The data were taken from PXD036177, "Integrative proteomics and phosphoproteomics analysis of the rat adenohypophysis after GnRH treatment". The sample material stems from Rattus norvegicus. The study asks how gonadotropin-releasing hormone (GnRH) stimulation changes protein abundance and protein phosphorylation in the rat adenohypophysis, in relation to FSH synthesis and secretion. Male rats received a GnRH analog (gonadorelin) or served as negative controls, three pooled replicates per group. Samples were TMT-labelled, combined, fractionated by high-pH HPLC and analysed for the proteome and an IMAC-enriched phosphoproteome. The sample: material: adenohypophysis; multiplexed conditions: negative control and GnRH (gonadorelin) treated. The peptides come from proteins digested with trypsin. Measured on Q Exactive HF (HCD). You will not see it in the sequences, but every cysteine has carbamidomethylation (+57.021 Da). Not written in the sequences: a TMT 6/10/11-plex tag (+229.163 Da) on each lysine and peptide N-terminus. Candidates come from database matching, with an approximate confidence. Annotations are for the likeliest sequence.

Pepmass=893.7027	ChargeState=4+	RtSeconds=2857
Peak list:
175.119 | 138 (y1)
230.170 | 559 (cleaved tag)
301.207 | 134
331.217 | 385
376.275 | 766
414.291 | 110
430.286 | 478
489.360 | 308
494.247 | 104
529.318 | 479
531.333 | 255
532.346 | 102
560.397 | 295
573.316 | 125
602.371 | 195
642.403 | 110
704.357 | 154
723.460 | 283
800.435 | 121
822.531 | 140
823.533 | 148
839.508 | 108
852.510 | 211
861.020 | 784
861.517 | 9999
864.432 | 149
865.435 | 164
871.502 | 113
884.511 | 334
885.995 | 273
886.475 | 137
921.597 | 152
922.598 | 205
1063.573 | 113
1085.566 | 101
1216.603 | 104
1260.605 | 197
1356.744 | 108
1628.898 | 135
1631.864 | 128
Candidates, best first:
1) SPPGAGVGGTGAGDPLLDPGLGLGPGQVSASSPDDGGR (prob. 0.60)
Neutral mass: 3570.782 Da
Probable co-eluting peptide: TVTAM(ox)DVVYALK, 2+, precursor 893.02. Ions: y1 376.275, b2 430.286, y2 489.360, b3 531.333, y3 560.397, b4 602.371, y4 723.460, y5 822.531, b6 864.432, y6 921.597